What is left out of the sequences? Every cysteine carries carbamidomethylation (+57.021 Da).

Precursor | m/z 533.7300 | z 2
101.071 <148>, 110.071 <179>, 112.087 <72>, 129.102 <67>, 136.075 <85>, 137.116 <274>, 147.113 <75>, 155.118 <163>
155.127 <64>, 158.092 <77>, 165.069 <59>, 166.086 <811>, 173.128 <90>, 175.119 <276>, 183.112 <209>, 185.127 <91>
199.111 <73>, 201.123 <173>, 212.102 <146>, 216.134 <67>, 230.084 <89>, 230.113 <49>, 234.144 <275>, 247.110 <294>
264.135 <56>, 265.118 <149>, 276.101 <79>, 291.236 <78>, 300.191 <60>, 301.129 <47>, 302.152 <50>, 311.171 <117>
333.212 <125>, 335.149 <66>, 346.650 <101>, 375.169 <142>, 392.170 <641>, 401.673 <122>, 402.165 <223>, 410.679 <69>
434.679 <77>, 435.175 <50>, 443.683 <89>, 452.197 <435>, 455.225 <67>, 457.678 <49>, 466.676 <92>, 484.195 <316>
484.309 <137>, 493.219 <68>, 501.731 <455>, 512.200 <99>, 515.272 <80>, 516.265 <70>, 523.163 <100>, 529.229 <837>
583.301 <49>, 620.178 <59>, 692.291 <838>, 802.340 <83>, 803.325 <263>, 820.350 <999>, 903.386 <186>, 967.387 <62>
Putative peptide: VM[+15.9949]QYHGCR, probability 99%
Mods: oxidation on M2
Monoisotopic mass: 1065.4484 Da
Precursor mass error: -2.8 ppm
Bond coverage: 7 of 7
Protein match: Exosome complex component 10 (EXOSC10, Q01780)
Protein positions: 87-94
Protein's organism: Homo sapiens
Neutral mass: 1065.445 Da
Fragment ions:
y(6) 820.350
y(5) 692.291
y(4) 529.229
y(3) 392.170
p-CH4SO^2 501.731
y(7)-CH4SO^2 452.197
y(7)^2 484.195
b(2) 247.110
y(1) 175.119
y(6)-NH3 803.325
y(6)-NH3^2 402.165
b(2)-CH4SO 183.112
y(7)-CH4SO 903.386
imm(H) 110.071
y(4)^2 265.118
imm(Q) 101.071
b(3) 375.169
b(3)-CH4SO 311.171
y(5)^2 346.650
y(4)-NH3 512.200
imm(Y) 136.075
int. M[+15.9949]Q 276.101
y(1)-NH3 158.092
imm(R-NH3) 112.087
y(6)^2 410.679
y(2) 335.149
y(7) 967.387
int. YH 301.129

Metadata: The sample under study is from Homo sapiens. Recorded for this sample: strain: HEK293; material: cells; extract: total proteome; method: SILAC labelling; fraction: 02. Protease: trypsin. Fragment ions were generated by HCD.